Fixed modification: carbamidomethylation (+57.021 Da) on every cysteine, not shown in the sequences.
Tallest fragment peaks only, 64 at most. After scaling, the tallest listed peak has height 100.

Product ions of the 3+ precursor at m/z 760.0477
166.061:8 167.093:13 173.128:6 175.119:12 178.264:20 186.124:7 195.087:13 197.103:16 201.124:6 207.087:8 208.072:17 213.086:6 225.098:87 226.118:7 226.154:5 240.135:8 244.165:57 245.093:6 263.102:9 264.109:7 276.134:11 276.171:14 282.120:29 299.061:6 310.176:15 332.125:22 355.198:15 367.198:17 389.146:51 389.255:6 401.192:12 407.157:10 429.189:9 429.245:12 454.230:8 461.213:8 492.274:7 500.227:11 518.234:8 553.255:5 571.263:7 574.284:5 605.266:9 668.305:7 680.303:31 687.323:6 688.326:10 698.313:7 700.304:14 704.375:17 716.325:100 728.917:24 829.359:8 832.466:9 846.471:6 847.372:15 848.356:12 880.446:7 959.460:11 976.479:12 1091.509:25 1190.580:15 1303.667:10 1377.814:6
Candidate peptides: {"SHGFAAEFKLVDQSGPPHEPK": "99%"}
Modifications: none
Molecular formula: C103H152N28O31
Error: +1.5 ppm
Intensity explained: 43%
Bonds covered: 13 of 20
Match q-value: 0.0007
Organism: Homo sapiens
Measured neutral mass: 2277.121 Da
Order not shown by the fragments: S1-H2, Q13-G15, P16-E19, P20-K21
Assignments: [(197.103, "a2+"), (207.087, "b2-H2O+"), (225.098, "b2+"), (226.154, "y2-H2O+"), (244.165, "y2+"), (264.109, "b3-H2O+"), (276.134, "internal GFA"), (282.120, "b3+"), (355.198, "y3-H2O+"), (389.255, "internal FKL"), (401.192, "a4+"), (429.189, "b4+"), (461.213, "internal PPHE"), (500.227, "b5+"), (553.255, "b6-H2O+"), (571.263, "b6+"), (700.304, "b7+"), (704.375, "y6+"), (829.359, "b8-H2O+"), (847.372, "b8+"), (959.460, "y9-NH3+"), (976.479, "y9+"), (1091.509, "y10+"), (1190.580, "y11+"), (1303.667, "y12+")]

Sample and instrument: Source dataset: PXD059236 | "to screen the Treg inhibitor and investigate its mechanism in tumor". Taxon: Homo sapiens. The digesting enzyme was trypsin. Which instrument and fragmentation? Orbitrap Fusion Lumos and HCD.